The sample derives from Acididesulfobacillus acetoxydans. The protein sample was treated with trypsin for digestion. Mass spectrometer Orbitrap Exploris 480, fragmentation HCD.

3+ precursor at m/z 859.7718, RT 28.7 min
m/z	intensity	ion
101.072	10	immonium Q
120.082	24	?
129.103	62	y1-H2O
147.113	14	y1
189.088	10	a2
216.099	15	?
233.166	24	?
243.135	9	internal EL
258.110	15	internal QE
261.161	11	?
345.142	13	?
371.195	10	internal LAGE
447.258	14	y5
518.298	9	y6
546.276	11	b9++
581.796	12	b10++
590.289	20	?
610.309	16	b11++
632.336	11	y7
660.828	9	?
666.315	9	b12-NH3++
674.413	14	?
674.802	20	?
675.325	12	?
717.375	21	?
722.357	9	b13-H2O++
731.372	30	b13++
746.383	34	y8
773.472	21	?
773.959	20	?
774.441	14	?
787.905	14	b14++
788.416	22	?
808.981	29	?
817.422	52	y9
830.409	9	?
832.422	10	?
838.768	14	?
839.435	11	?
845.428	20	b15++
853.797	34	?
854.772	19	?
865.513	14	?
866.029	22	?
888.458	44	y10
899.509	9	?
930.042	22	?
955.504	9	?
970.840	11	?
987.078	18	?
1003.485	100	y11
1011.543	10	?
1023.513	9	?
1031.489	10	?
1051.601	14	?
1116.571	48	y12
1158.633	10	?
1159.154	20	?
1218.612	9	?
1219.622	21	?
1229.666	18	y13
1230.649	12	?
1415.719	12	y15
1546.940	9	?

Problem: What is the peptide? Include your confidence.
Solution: SEKTM(+15.99)QEKLAGELLDAANNAGGSVK [99%]

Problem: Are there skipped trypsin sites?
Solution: Missed cleavages: 2; C-terminal to K3 and K8.

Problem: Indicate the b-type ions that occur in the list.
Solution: b9, b10, b11, b13, b14 and b15.